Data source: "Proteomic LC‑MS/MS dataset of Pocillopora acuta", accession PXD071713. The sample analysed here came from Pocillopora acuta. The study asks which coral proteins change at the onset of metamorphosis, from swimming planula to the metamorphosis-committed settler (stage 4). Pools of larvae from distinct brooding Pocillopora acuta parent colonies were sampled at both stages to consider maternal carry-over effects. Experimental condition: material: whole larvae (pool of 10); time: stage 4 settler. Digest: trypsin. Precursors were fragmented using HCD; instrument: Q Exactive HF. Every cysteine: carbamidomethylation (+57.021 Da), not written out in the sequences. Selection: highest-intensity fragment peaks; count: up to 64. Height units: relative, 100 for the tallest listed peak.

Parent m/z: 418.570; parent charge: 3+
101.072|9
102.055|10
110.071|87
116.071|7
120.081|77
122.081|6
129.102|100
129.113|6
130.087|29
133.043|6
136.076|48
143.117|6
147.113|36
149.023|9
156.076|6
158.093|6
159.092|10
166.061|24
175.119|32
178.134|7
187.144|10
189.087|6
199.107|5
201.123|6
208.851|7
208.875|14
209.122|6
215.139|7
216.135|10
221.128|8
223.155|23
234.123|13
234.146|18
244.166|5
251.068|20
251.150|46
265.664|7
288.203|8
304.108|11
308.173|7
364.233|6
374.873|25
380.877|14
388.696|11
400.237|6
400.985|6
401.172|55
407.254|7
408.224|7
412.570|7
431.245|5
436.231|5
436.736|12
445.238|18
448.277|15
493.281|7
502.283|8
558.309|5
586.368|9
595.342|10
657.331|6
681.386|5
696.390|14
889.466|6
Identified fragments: 147.11: y1 +K | 234.15: y2 +S | 448.28: y4 +TL | 595.34: y5 +F | 696.39: y6 +T | 502.28: y9^2 +LGH | 380.88: y10^3 +H | 251.15: b2 +LH | 364.23: b3 +L | 558.31: b5 +GH | 129.10: y1-H2O | 130.09: y1-NH3 | 216.14: y2-H2O | 431.25: y4-NH3 | 408.22: y7-H2O^2 | 436.74: y8-H2O^2 | 493.28: y9-H2O^2 | 889.47: b8-H2O | 445.24: b8-H2O^2 | 223.16: a2 | 412.57: p-H2O^3 | 187.14: int. TL-CO | 201.12: int. LS | 215.14: int. TL | 308.17: int. HLG | 110.07: imm. H | 120.08: imm. F
Proposed peptide: LHLGHTFTLSK
Match confidence: high
Modifications: none; Bond coverage: 8 of 10; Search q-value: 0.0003; From protein: leucine--tRNA ligase (pdam_00001657, A0A3M6UPQ9)